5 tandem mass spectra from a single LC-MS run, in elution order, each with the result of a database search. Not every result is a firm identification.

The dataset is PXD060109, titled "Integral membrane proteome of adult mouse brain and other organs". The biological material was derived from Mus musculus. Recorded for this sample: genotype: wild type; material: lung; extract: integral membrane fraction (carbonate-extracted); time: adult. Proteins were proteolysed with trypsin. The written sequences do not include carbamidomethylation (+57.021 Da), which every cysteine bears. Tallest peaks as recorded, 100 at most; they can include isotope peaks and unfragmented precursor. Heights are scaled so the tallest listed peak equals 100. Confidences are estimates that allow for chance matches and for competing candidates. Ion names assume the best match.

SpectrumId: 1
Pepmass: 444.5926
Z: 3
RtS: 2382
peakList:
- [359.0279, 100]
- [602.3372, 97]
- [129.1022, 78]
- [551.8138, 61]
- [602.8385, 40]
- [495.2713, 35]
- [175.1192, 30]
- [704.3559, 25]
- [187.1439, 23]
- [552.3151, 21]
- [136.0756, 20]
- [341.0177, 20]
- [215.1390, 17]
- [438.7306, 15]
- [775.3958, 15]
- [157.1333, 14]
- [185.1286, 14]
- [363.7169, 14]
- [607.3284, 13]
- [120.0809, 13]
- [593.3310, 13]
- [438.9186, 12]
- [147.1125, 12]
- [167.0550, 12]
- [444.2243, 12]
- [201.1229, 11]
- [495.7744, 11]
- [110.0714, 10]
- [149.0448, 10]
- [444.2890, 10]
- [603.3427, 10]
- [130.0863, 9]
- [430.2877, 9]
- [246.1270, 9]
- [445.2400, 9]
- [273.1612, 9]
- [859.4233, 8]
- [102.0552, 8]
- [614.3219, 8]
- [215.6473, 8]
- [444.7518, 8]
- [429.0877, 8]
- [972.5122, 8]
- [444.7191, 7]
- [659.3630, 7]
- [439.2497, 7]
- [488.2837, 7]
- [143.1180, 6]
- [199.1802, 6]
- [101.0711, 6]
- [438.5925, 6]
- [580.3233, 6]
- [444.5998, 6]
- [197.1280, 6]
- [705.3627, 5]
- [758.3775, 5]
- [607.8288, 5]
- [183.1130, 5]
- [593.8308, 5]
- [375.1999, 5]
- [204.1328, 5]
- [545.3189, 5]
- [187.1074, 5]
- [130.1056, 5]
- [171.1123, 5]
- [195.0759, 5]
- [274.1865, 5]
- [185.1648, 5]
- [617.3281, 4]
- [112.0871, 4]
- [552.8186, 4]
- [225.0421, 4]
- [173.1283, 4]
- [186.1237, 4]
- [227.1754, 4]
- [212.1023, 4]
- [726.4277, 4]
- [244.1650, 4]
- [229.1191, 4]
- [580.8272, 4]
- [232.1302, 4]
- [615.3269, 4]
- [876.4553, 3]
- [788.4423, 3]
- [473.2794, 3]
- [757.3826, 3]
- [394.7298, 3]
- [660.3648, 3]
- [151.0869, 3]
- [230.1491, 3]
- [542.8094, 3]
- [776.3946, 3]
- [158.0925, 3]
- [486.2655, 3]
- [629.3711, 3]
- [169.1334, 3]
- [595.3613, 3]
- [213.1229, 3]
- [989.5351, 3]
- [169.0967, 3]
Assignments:
175.12: y1
274.19: y2
430.29: y3
215.65: y3++
545.32: y4
273.16: y4++
876.46: y7
438.73: y7++
989.54: y8
495.27: y8++
551.81: y9++
602.34: y10++
230.15: b2
158.09: y1-NH3
758.38: y6-NH3
859.42: y7-NH3
972.51: y8-NH3
486.27: y8-H2O++
542.81: y9-H2O++
593.33: y10-H2O++
213.12: b2-NH3
438.59: prec-H2O+++
438.92: prec-NH3+++
102.06: E immonium
112.09: R-NH3 immonium
439.25: prec-NH3+++ 13C
495.77: y8++ 13C
552.32: y9++ 13C
552.82: y9++ 13C2
593.83: y10-H2O++ 13C
602.84: y10++ 13C
603.34: y10++ 13C2
Top hit: KTILTTEDRVR - very strong
Calculated mass: 1330.7569 Da | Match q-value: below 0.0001 | Precursor neutral mass: 1330.756 Da

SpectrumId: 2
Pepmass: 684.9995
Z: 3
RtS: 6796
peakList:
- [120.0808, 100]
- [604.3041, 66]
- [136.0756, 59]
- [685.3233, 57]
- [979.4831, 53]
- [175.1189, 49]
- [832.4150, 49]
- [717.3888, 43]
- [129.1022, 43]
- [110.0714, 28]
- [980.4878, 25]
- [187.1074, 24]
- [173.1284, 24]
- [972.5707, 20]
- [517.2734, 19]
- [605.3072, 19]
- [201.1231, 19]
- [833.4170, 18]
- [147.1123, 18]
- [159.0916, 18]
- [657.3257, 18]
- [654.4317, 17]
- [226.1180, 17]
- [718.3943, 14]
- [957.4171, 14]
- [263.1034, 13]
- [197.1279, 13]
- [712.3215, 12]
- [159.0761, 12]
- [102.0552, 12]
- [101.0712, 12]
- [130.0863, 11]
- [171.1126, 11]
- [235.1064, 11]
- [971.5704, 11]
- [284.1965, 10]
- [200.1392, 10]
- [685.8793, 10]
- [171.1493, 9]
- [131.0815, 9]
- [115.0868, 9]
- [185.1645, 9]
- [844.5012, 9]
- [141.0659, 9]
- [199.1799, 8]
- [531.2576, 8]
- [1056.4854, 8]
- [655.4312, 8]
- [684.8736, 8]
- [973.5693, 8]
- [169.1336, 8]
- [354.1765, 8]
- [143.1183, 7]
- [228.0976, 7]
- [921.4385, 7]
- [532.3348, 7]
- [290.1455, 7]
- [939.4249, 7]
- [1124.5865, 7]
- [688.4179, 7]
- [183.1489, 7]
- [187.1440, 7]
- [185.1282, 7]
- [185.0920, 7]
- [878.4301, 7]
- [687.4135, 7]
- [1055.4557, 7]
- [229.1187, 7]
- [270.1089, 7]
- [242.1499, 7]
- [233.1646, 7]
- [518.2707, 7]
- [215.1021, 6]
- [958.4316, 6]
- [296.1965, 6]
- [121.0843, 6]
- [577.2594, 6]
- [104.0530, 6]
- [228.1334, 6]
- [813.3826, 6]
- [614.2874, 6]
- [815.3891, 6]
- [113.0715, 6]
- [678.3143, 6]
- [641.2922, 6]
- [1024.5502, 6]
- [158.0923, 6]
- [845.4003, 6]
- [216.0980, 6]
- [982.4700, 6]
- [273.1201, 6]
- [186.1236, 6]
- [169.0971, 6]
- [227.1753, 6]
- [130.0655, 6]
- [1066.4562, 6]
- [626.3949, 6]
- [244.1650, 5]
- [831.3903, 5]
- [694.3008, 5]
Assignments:
175.12: y1
290.15: y2
517.27: y4
604.30: y5
717.39: y6
832.42: y7
979.48: y8
159.08: b2
216.10: b3
273.12: b4
831.39: b10
158.09: y1-NH3
815.39: y7-NH3
141.07: b2-H2O
354.18: b5-H2O
641.29: b8-H2O
712.32: b9-H2O
1056.49: b13-H2O
131.08: a2
169.10: internal SV-H2O
173.13: internal IS-CO
187.11: internal SV
200.14: internal NL-CO
201.12: internal IS
215.10: internal VD
228.13: internal NL
229.12: internal DI
235.11: internal FD-CO
263.10: internal FD
120.08: F immonium
121.08: F immonium 13C
605.31: y5 13C
718.39: y6 13C
833.42: y7 13C
980.49: y8 13C
Top hit: GTGGVDTAATGSVFDISNLDR - very strong
Calculated mass: 2051.9760 Da | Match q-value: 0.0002 | Precursor neutral mass: 2051.977 Da

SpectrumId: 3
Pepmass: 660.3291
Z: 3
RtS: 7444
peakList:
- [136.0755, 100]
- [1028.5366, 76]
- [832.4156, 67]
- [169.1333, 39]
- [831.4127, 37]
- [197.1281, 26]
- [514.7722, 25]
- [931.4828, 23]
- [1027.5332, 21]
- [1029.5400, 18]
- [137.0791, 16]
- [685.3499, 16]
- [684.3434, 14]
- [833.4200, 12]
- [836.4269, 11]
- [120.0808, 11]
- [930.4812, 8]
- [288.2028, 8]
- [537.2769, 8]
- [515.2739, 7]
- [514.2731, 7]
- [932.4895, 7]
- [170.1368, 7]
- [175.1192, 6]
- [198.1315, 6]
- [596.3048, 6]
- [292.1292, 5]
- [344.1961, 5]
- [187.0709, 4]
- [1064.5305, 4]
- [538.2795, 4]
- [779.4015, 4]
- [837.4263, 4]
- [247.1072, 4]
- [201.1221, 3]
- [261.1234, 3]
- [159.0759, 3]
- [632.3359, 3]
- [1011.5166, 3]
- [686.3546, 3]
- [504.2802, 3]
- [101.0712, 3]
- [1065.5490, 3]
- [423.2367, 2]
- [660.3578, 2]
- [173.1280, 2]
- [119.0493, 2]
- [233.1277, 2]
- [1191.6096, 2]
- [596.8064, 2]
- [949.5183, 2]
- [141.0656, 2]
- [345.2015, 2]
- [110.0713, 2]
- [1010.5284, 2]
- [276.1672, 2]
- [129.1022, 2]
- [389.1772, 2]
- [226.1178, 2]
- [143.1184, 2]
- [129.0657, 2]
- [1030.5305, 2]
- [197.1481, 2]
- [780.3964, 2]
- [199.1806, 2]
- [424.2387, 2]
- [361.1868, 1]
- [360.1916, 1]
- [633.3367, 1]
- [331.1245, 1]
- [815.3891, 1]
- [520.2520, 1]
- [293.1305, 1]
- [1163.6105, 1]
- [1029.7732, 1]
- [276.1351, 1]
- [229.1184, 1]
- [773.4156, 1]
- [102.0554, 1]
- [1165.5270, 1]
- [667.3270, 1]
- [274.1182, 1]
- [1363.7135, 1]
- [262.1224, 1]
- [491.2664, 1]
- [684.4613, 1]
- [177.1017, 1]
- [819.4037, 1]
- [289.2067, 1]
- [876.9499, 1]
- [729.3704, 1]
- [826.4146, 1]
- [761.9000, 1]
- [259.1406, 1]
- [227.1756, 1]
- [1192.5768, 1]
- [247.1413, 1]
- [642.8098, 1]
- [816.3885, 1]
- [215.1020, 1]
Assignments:
175.12: y1
288.20: y2
504.28: y4
632.34: y5
779.40: y6
836.43: y7
949.52: y8
1064.53: y9
1163.61: y10
1363.71: y12
187.07: b2
819.40: y7-NH3
931.48: y8-H2O
159.08: a2
101.07: Q immonium
102.06: E immonium
120.08: F immonium
289.21: y2 13C
633.34: y5 13C
837.43: y7 13C
932.49: y8-H2O 13C
Top hit: GEAGSDVSLVDLGFQTDLR - strong
Calculated mass: 1977.9643 Da | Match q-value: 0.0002 | Precursor neutral mass: 1977.965 Da
Probable co-eluting peptide: GAYPVFFNFTR (2+, m/z 659.83): b2 129.07, y2 276.17, b3 292.13, y3 423.24, y4 537.28, y5 684.34, y6 831.41, y7 930.48, y8 1027.53

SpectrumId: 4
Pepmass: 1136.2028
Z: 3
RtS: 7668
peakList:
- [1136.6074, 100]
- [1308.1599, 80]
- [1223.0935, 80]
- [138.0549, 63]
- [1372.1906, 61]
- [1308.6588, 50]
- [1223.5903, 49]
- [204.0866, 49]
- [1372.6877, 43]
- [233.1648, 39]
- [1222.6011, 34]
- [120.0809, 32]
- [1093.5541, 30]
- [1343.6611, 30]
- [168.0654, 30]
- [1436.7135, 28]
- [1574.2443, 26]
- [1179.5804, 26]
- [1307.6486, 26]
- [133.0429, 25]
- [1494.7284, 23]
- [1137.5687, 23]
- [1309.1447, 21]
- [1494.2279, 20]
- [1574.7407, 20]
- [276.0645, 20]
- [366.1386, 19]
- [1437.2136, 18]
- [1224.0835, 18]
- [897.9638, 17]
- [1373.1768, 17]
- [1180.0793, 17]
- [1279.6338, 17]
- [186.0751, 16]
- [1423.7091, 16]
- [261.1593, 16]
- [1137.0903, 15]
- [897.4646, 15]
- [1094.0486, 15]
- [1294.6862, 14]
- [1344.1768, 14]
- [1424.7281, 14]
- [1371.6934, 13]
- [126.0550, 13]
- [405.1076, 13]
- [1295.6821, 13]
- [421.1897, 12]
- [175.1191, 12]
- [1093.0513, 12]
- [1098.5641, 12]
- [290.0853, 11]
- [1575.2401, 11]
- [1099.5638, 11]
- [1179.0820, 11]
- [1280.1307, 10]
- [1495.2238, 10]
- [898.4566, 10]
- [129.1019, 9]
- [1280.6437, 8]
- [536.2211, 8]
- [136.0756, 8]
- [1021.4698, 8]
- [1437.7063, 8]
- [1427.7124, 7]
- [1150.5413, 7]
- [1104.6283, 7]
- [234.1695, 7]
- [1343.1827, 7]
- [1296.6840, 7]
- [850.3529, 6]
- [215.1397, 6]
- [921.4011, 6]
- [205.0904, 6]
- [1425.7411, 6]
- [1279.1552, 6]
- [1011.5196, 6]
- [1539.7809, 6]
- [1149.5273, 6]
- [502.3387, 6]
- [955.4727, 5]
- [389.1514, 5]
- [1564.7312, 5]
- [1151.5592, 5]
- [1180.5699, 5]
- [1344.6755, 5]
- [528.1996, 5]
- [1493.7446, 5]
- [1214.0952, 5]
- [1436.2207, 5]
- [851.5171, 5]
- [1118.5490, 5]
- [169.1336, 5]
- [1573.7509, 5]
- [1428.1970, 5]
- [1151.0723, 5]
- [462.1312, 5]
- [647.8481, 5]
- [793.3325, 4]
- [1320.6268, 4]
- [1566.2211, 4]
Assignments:
175.12: y1
502.34: y4
851.52: y7
1011.52: y8
1098.56: y9
1294.69: y11
647.85: y11++
1423.71: y12
897.46: y15++
1093.05: y18++
1179.08: y20++
1222.60: y21++
1279.16: y22++
1307.65: y23++
1343.18: y24++
1371.69: y25++
1436.22: y26++
1493.74: y27++
1573.75: y28++
261.16: b2
421.19: b3
536.22: b4
793.33: b7
850.35: b8
1214.10: y21-NH3++
1427.71: y26-NH3++
1564.73: y28-H2O++
233.16: a2
389.15: internal LCD
405.11: internal CDE
462.13: internal CDEG
120.08: F immonium
133.04: C(cam) immonium
136.08: Y immonium
234.17: a2 13C
897.96: y15++ 13C
1093.55: y18++ 13C
1094.05: y18++ 13C2
1099.56: y9 13C
1179.58: y20++ 13C
1180.08: y20++ 13C2
1223.09: y21++ 13C
1223.59: y21++ 13C2
1224.08: y21++ 13C3
1295.68: y11 13C
1296.68: y11 13C2
Top hit: FLCDEGAGISGDYIDRVDEPVSCSYVLTIR - very strong
Calculated mass: 3405.5857 Da | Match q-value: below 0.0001 | Precursor neutral mass: 3405.587 Da

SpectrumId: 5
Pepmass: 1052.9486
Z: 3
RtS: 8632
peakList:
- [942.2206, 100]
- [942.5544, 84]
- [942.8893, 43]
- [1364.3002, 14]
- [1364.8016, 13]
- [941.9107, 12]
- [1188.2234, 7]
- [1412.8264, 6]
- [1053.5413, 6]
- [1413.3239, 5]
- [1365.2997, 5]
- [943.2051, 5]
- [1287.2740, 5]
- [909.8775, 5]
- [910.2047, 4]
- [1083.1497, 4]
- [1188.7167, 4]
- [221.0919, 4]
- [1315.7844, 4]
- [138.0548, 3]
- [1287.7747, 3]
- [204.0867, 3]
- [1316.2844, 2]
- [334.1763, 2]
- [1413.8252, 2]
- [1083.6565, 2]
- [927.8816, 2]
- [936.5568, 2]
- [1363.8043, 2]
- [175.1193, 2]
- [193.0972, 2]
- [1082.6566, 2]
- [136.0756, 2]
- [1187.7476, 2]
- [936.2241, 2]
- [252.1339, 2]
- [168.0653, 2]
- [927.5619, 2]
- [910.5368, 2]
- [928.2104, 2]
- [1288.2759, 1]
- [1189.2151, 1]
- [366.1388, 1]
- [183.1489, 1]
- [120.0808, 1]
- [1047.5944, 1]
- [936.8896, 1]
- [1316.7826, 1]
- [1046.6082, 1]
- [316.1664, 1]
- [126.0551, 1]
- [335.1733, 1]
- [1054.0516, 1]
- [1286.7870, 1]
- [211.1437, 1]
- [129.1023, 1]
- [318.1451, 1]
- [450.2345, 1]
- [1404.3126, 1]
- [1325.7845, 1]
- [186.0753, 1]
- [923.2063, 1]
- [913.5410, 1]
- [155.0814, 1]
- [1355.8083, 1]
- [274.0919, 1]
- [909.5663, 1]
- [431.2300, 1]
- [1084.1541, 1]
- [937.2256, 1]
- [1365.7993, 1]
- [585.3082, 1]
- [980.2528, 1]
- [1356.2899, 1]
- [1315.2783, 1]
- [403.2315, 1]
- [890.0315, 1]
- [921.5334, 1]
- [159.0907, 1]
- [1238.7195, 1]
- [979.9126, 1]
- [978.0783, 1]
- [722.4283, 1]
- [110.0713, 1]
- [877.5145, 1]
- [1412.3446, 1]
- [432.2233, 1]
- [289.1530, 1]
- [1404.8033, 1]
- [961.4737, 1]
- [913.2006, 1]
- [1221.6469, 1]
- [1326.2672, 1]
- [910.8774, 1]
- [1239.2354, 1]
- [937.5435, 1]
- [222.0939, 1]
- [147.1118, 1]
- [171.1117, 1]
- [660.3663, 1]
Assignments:
175.12: y1
1046.61: y10
1315.78: y12
722.43: y13++
1082.66: y20++
1315.28: y25++
1363.80: y26++
1412.34: y27++
221.09: b2
334.18: b3
431.23: b4
585.31: b6
316.17: b3-H2O
193.10: a2
403.23: a4
136.08: Y immonium
222.09: b2 13C
1083.15: y20++ 13C
1083.66: y20++ 13C2
1084.15: y20++ 13C3
1316.78: y12 13C
Top hit: GYLPPGPTPLPLLGNLLQLRPGALYSGLLR - weak
Precursor neutral mass: 3155.824 Da